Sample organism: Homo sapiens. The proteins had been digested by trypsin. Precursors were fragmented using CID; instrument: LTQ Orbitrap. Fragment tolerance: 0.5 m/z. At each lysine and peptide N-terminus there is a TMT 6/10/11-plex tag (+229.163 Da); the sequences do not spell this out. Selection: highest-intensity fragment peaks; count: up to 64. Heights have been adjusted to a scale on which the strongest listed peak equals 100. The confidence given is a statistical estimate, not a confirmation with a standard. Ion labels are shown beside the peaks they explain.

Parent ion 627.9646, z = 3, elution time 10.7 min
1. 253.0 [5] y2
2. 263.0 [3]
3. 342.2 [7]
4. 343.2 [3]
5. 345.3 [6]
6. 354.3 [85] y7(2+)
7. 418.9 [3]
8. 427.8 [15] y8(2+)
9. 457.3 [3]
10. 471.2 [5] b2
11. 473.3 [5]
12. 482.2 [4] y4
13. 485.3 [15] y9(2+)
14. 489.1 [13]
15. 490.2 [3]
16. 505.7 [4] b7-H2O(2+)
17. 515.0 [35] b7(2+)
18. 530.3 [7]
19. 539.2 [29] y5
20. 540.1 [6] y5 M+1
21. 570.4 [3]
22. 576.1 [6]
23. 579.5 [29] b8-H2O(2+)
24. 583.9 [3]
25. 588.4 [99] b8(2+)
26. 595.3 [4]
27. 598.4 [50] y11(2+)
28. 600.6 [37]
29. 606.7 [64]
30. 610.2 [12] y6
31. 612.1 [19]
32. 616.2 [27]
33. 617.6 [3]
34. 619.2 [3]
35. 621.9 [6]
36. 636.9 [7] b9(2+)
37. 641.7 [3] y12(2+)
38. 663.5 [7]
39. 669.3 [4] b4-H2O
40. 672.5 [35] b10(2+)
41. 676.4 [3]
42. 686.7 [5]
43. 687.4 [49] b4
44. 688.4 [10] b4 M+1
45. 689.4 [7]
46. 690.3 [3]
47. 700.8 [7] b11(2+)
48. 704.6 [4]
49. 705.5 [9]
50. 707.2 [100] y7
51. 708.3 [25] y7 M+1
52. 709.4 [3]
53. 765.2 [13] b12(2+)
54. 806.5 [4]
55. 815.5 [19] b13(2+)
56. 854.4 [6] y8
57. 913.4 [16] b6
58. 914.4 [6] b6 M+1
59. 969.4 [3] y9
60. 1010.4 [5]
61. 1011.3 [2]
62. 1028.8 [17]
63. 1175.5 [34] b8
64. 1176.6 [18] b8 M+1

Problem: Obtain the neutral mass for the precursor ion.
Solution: Neutral mass: 1880.872 Da; formula: (m/z − 1.00728) × 3.

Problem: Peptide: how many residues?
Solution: A total of 15 residues.

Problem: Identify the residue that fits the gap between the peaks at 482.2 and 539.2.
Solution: Difference 57.0, in line with glycine (G) (residue mass 57.0).

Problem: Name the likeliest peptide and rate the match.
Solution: LQESPEDM[+15.9949]PAGQTPH
How sure: 99%

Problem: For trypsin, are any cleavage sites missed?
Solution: No missed sites.

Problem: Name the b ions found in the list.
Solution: b2, b4, b6, b7, b8, b9, b10, b11, b12 and b13.